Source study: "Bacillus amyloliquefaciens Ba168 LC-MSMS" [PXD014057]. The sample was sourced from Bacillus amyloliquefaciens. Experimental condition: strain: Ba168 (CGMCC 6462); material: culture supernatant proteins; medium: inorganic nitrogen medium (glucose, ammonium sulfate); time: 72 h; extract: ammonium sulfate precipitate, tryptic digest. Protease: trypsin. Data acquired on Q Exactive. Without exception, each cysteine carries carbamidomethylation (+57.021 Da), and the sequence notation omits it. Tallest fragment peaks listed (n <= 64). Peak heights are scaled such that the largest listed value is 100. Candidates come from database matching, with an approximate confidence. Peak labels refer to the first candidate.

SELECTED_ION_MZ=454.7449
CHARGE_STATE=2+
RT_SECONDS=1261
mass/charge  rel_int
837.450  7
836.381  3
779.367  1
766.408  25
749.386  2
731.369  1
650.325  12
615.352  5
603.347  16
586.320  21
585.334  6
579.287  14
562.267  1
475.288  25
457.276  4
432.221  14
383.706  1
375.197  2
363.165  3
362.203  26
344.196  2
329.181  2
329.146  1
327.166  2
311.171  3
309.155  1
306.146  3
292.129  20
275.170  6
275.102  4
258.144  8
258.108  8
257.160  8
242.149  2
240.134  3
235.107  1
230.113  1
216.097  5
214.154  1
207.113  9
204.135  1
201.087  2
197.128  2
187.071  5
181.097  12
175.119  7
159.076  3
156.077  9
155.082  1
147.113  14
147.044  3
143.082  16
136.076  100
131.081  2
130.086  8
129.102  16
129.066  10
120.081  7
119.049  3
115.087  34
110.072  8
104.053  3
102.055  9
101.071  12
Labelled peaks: 147.113 (y1 +K) | 275.170 (y2 +Q) | 362.203 (y3 +S) | 475.288 (y4 +L) | 603.347 (y5 +Q) | 766.408 (y6 +Y) | 383.706 (y6++) | 837.450 (y7 +A) | 143.082 (b2 +AA) | 306.146 (b3 +Y) | 129.102 (y1-H2O) | 130.086 (y1-NH3) | 257.160 (y2-H2O) | 258.144 (y2-NH3) | 344.196 (y3-H2O) | 457.276 (y4-H2O) | 585.334 (y5-H2O) | 586.320 (y5-NH3) | 749.386 (y6-NH3) | 375.197 (y6-NH3++) | 115.087 (a2) | 207.113 (internal AY-CO) | 214.154 (internal QL-CO) | 216.097 (internal SQ) | 235.107 (internal AY) | 242.149 (internal QL) | 292.129 (internal YQ) | 311.171 (internal QLS-H2O) | 329.181 (internal QLS) | 363.165 (internal AYQ) | 101.071 (imm. Q) | 136.076 (imm. Y)
Peptide call: AAYQLSQK, 0.99
Modifications: none
Elemental formula: C40H65N11O13
Cleavages seen: 7 of 7
Protein: Glycerol-3-phosphate dehydrogenase [NAD(P)+] (gpsA, A0AAP7TB19)
Position in protein: 289-296
Protein's organism: Bacillus amyloliquefaciens
Precursor neutral mass: 907.475 Da
Order not shown by the fragments: none
Likely co-fragmented peptide: AGEAFGAER/2 at m/z 454.22, with 129.066 (b2) | 175.119 (y1) | 258.108 (b3) | 329.146 (b4) | 432.221 (y4) | 579.287 (y5) | 650.325 (y6) | 779.367 (y7)